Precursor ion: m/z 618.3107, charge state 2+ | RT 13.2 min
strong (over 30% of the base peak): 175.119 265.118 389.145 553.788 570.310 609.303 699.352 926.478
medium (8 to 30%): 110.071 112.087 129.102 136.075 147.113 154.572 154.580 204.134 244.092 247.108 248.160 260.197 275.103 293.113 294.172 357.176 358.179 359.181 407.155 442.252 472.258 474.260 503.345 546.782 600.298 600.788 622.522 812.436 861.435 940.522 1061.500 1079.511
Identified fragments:
ion	m/z
immonium R-17	112.087
immonium Y	136.075
y1	175.119
a2	265.118
b2-18	275.103
b2	293.113
y4^2+	294.172
int. NLE	357.176
b3-18	389.145
b3	407.155
y3-17	442.252
y7^2+	472.258
y8^2+	553.788
y4-17	570.310
p-18^2+	609.303
y5-17	699.352
y6-17	812.436
y7-17	926.478
b8	1061.500
Candidate: EYNLEQQRR [0.99]
Molecular formula: C51H82N18O18; Calculated mass: 1234.6054 Da; Mass error: +1.1 ppm; Backbone bonds with an ion: 5 of 8; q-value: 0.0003; Protein: E3 ubiquitin-protein ligase HUWE1 (HUWE1, Q7Z6Z7); Order not shown by the fragments: L4-E5, Q6-R8

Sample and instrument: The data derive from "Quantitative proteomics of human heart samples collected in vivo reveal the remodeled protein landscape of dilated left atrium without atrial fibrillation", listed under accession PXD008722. Source species: Homo sapiens. Conditions of this sample: material: right atrium biopsy; clinical group: mitral valve regurgitation; fraction: 1. Cleavage enzyme: trypsin. Instrument and fragmentation method: Q Exactive, HCD.